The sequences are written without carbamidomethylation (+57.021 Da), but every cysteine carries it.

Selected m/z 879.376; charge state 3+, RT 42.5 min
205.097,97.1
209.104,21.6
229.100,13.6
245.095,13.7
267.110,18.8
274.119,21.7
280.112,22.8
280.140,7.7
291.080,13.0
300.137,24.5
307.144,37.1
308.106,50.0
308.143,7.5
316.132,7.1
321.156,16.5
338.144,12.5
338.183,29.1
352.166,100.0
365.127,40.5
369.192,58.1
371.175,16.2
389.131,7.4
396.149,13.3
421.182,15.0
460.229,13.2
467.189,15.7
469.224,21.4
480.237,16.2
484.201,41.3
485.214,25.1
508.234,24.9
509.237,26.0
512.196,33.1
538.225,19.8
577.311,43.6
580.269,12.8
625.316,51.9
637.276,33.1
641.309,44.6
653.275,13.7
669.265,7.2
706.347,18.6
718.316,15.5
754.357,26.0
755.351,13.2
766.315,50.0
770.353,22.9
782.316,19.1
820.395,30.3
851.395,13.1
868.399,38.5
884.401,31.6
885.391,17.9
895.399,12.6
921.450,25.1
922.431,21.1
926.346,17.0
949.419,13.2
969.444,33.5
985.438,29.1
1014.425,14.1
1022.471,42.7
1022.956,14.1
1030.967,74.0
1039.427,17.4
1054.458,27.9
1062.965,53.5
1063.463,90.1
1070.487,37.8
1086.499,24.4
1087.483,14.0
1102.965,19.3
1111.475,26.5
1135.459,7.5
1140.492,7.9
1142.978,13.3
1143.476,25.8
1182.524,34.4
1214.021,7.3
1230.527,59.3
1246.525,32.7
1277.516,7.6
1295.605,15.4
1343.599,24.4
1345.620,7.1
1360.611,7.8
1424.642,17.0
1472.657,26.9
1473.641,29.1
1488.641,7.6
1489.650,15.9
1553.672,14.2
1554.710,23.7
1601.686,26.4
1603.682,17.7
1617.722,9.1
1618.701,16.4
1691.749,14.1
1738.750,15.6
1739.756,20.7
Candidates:
  FGFCPM[Oxidation]AAHEEICTTNEGVMYR [very strong, 99%]
Molecular formula: C112H166N30O36S4
Monoisotopic mass: 2635.0964 Da
Explained intensity: 45%
From protein: Fibronectin (Fn1, P11276)
Organism: Mus musculus
Neutral mass: 2635.106 Da
Stretches of unproven order: F1-G2, M6-A8, G18-V19, Y21-R22
Peak identities: b2+ 205.097, internal AAH 280.140, internal PM[Oxidation]A 316.132, y2-NH3+ 321.156, internal AHE 338.144, y2+ 338.183, b3+ 352.166, internal GFC 365.127, internal HEE 396.149, internal AHEE 467.189, y3+ 469.224, a4+ 484.201, internal HEEI 509.237, b4+ 512.196, y5+ 625.316, internal PM[Oxidation]AAHE 653.275, y6+ 754.357, y7+ 868.399, y8+ 969.444, y17++ 1014.425, y18-CH4SO++ 1030.967, y18-NH3++ 1054.458, y18++ 1062.965, y18++ M+1 1063.463, y9+ 1070.487, y19++ 1142.978, y19++ M+1 1143.476, y10+ 1230.527, y11+ 1343.599, y12+ 1472.657, y13+ 1601.686, y14+ 1738.750, y14+ M+1 1739.756

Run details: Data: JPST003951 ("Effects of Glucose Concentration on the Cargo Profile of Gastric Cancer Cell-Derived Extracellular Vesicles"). This one is from Mus musculus. Sample details: strain: GAN-KP gastric cancer cells; material: extracellular vesicles from conditioned medium. Proteins were proteolysed with trypsin. The instrument was Q Exactive.